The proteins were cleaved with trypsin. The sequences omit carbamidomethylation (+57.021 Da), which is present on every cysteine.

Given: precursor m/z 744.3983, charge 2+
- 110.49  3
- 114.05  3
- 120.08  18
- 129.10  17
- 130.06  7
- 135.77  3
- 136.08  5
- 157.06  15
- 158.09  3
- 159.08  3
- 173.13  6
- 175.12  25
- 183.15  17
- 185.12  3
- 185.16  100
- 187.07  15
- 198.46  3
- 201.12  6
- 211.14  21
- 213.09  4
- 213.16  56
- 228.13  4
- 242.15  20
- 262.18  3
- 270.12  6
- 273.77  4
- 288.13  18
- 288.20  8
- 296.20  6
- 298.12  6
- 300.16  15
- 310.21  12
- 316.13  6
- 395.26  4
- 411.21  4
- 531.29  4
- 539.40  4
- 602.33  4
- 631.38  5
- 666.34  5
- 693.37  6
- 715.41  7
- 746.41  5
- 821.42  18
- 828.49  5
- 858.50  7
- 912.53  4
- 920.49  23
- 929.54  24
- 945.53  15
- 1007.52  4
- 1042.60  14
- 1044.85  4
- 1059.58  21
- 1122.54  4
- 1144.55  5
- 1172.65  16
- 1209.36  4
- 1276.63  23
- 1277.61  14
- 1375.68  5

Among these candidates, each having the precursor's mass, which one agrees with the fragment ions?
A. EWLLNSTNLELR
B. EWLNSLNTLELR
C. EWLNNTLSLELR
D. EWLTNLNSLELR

B
Match counts for b and y ions: 5 for A, 8 for B, 6 for C and 5 for D.

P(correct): 0.99
Assigned peaks:
* 175.12 = y1
* 1059.58 = y9
* 288.13 = a2
* 1172.65 = y10
* 945.53 = y8
* 288.20 = y2
* 858.50 = y7
* 298.12 = b2-H2O
* 316.13 = b2
* 631.38 = y5
* 411.21 = b3-H2O
* 158.09 = y1-NH3